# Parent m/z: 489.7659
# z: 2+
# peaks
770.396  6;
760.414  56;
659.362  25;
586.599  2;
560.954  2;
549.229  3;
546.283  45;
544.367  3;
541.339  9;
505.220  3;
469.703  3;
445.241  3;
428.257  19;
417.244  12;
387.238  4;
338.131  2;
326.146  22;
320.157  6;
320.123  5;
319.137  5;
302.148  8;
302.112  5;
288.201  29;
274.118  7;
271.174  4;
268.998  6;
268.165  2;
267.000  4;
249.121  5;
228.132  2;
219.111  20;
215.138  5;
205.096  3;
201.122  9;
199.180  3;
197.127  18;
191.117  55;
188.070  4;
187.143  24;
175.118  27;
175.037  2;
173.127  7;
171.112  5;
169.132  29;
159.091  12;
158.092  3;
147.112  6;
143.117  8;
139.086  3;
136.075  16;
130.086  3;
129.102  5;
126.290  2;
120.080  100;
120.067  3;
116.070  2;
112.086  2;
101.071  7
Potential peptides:
1. AFTIEEIR | 99%
PTMs: none; Formula: C44H71N11O14; Mass error: -1.0 ppm; Bonds covered: 6 of 7; Neutral mass: 977.517 Da; Order not shown by the fragments: A1-F2
What each peak is: 112.086 (Imm-R-NH3), 120.080 (Imm-F), 158.092 (y1-NH3), 175.118 (y1), 187.143 (TI-CO internal), 191.117 (a2), 197.127 (TI-H2O internal), 215.138 (TI internal), 219.111 (b2), 249.121 (FT internal), 271.174 (y2-NH3), 288.201 (y2), 302.148 (b3-H2O), 320.157 (b3), 417.244 (y3), 445.241 (y7-H2O 2+), 546.283 (y4), 659.362 (y5), 760.414 (y6)

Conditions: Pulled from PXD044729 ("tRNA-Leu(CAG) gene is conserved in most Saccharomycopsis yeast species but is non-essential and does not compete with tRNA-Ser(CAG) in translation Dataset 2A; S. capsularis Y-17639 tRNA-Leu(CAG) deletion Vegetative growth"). Sample organism: Saccharomycopsis capsularis. Recorded for this sample: strain: NRRL Y-17639; genotype: tRNA-Leu(CAG) deletion; material: cells; medium: YPD agar; time: 3 days vegetative growth. Cleaved with trypsin. Instrument: Q Exactive. Multiply charged fragments may be listed at their singly charged m/z, since the data were charge-deconvoluted.